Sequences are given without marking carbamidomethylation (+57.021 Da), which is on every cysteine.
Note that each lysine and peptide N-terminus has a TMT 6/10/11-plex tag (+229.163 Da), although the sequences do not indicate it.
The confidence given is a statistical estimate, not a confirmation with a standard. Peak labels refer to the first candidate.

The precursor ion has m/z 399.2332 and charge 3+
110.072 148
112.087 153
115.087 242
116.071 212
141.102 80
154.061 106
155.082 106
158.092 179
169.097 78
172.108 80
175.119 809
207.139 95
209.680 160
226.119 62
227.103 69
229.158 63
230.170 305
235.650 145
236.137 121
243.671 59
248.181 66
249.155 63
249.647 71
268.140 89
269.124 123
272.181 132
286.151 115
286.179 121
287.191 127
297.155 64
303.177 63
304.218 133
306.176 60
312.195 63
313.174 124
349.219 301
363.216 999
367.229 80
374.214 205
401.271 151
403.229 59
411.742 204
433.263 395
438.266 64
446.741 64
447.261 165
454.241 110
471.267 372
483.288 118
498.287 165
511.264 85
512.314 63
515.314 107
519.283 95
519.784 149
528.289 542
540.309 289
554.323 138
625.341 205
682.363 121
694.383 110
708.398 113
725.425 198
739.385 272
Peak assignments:
* 175.119 = y1 +R
* 303.177 = y2 +Q
* 374.214 = y3 +A
* 471.267 = y4 +P
* 236.137 = y4^2+
* 528.289 = y5 +G
* 625.341 = y6 +P
* 313.174 = y6^2+
* 682.363 = y7 +G
* 739.385 = y8 +G
* 287.191 = b1 +G
* 229.158 = b2^2+ +R(me)
* 286.179 = b4^2+ +GG
* 725.425 = b6 +PG
* 363.216 = b6^2+
* 411.742 = b7^2+ +P
* 447.261 = b8^2+ +A
* 158.092 = y1-NH3
* 286.151 = y2-NH3
* 454.241 = y4-NH3
* 511.264 = y5-NH3
* 446.741 = y9-NH3^2+
* 249.155 = b3-NH3^2+
* 554.323 = b4-NH3
* 708.398 = b6-NH3
* 403.229 = b7-NH3^2+
* 141.102 = internal PA-CO
* 155.082 = internal GP
* 169.097 = internal PA
* 226.119 = internal GPA
* 269.124 = internal GGPG
* 297.155 = internal PAQ
* 112.087 = imm R-NH3
* 230.170 = cleaved tag
Possible identities: {"GR(me)GGPGPAQR": "90%"}
Share of listed intensity explained: 62%
Cleavages seen: 9 of 9
Protein: pre-mRNA 3' end processing protein WDR33 (WDR33, Q9C0J8)
Organism: Homo sapiens
Observed mass: 1194.678 Da
Residues the ladder does not order: none

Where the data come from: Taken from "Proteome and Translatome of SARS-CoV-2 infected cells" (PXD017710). In terms of species, the sample is from Homo sapiens. Recorded for this sample: run type: fraction series; material: cells; fraction: 4. Proteins were digested with trypsin. Acquisition details: instrument Q Exactive HF, fragmentation HCD.